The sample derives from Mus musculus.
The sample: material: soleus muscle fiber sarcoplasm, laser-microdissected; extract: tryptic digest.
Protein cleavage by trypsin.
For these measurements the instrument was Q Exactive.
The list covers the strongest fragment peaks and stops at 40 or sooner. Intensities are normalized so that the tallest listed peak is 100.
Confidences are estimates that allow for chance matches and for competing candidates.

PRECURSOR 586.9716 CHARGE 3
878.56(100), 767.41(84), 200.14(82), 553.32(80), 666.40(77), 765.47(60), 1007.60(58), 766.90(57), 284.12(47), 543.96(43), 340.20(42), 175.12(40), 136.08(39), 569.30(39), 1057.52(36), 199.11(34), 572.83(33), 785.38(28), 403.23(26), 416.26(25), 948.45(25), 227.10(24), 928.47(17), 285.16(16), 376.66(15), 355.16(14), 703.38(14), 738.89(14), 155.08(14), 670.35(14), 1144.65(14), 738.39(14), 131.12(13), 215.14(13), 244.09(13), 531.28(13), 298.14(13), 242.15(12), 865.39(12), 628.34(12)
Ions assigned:
| m/z | ion |
|---|---|
| 175.12 | y1 +R |
| 416.26 | y3 +QL |
| 553.32 | y4 +H |
| 666.40 | y5 +L |
| 765.47 | y6 +V |
| 878.56 | y7 +L |
| 1007.60 | y8 +E |
| 1144.65 | y9 +H |
| 572.83 | y9++ |
| 738.39 | y12++ +AME |
| 766.90 | y13++ +G |
| 543.96 | y14+++ +P |
| 227.10 | b2 +[Formyl]-TP |
| 284.12 | b3 +G |
| 355.16 | b4 +A |
| 376.66 | b7++ +MEH |
| 628.34 | y10-H2O++ |
| 199.11 | a2 |
| 155.08 | internal-PG |
| 242.15 | internal-QL |
| 738.89 | y12++ isotope |
| 767.41 | y13++ isotope |
Hits: {"[Formyl]-TPGAMEHELVLHQLR": "75%", "T[Formyl]PGAMEHELVLHQLR": "15%", "none of these": "10%"}